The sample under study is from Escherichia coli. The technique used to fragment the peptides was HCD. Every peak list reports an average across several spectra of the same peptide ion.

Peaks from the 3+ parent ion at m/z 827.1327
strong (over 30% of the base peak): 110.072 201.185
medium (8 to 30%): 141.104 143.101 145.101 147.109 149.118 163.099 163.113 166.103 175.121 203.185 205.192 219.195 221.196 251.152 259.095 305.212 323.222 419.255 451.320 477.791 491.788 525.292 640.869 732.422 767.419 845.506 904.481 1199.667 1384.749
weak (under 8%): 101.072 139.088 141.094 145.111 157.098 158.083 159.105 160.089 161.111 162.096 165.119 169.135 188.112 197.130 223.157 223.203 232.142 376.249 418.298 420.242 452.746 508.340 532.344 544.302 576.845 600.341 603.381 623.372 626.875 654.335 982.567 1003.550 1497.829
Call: [iTRAQ8plex]-NLAELHIGQPVVHLEHGVGR (confidence 0.99)
Mods: an iTRAQ 8-plex tag on the N-terminus; Organism: Escherichia coli; Order taken from the database: P10-V11, H16-V18
Fragment assignments: 101.072 imm. Q, 110.072 imm. H, 157.098 internal GV, 169.135 internal PV-CO, 175.121 y1, 197.130 internal PV, 223.157 internal LH-CO, 232.142 y2, 251.152 internal LH, 305.212 whole tag, 419.255 b1, 452.746 y8^2, 491.788 b6^2, 525.292 y5, 532.344 b2, 576.845 b8^2, 600.341 y11^2, 603.381 b3, 640.869 b9^2, 654.335 y6, 732.422 b4, 767.419 y7, 845.506 b5, 904.481 y8, 982.567 b6, 1003.550 y9, 1199.667 y11, 1384.749 y13, 1497.829 y14